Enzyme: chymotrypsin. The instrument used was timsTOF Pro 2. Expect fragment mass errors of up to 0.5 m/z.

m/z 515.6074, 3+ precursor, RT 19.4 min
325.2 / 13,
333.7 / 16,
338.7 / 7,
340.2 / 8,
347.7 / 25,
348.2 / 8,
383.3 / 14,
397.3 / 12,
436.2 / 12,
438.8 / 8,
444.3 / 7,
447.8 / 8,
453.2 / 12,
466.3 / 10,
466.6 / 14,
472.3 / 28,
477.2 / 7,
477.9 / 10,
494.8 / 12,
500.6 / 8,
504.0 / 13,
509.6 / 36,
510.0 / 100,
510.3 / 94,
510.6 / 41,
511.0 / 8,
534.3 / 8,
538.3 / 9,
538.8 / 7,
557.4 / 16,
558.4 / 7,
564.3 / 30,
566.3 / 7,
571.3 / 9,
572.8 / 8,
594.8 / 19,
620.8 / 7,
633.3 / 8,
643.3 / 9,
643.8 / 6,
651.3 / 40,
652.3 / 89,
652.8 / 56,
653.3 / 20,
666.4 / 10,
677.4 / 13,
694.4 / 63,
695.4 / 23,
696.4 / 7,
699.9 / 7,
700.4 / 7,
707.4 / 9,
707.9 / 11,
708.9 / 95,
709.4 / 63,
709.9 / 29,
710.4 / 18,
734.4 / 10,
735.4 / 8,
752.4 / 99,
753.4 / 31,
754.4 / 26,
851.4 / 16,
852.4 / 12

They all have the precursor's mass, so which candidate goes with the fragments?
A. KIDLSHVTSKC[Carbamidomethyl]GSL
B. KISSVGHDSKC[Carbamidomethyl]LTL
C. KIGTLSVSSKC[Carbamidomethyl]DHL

Answer: A

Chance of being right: 99%
Matched peaks: 436.2 -> y4+; 564.3 -> y5+; 651.3 -> y6+; 752.4 -> y7+; 851.4 -> y8+; 494.8 -> y9++; 538.3 -> y10++; 594.8 -> y11++; 652.3 -> y12++; 708.9 -> y13++; 557.4 -> b5+; 694.4 -> b6+; 347.7 -> b6++; 447.8 -> b8++; 707.4 -> b13++; 633.3 -> y6-H2O+; 699.9 -> y13-H2O++; 340.2 -> b3-NH3+; 677.4 -> b6-NH3+; 438.8 -> b8-H2O++; 666.4 -> a6+; 510.0 -> precursor-H2O+++; 558.4 -> b5+ isotope; 695.4 -> b6+ isotope; 753.4 -> y7+ isotope